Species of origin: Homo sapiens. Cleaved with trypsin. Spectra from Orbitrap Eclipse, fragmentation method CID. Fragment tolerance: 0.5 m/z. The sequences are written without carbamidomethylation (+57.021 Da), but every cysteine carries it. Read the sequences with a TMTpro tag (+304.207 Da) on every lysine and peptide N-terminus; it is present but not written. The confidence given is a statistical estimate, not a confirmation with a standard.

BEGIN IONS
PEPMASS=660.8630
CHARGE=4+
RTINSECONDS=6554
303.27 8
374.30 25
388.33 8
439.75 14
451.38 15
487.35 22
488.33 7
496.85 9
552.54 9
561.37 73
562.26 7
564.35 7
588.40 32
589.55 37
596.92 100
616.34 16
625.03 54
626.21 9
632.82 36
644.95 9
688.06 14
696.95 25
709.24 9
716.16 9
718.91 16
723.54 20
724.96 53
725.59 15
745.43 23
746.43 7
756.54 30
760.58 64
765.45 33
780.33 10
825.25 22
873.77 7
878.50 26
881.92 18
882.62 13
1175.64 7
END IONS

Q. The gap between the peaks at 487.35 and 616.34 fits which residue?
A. For a gap of 128.99, the match is glutamate (E), with residue mass 129.04.

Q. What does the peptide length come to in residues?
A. The peptide is 18 residues long.

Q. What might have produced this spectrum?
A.
* TTEELNEALSAKEEIAQR: 99%

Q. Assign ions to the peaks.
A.
596.92,b8(2+)
561.37,b7(2+)
760.58,y11(2+)
625.03,y8(2+)
724.96,y10(2+)
589.55,y7(2+)
765.45,b4
588.40,y13(3+)
878.50,b5
696.95,b10(2+)
374.30,y3
745.43,y6
487.35,y4
825.25,y12(2+)
723.54,b11-H2O(2+)
881.92,y13(2+)
616.34,y5
439.75,b5(2+)
688.06,b10-H2O(2+)
496.85,b6(2+)
716.16,y10-H2O(2+)
303.27,y2
873.77,y13-NH3(2+)
746.43,y6 M+1
1175.64,b8-NH3
488.33,y4 M+1

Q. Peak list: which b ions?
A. b4, b5, b6, b7, b8 and b10.

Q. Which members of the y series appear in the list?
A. y2, y3, y4, y5, y6, y7, y8, y10, y11, y12 and y13.

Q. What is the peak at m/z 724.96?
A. The peak at m/z 724.96 is assigned to y10(2+), which represents the last 10 residues (LSAKEEIAQR), charge 2+.

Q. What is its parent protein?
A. Protein Hook homolog 3 (HOOK3, Q86VS8), residues 181 to 198.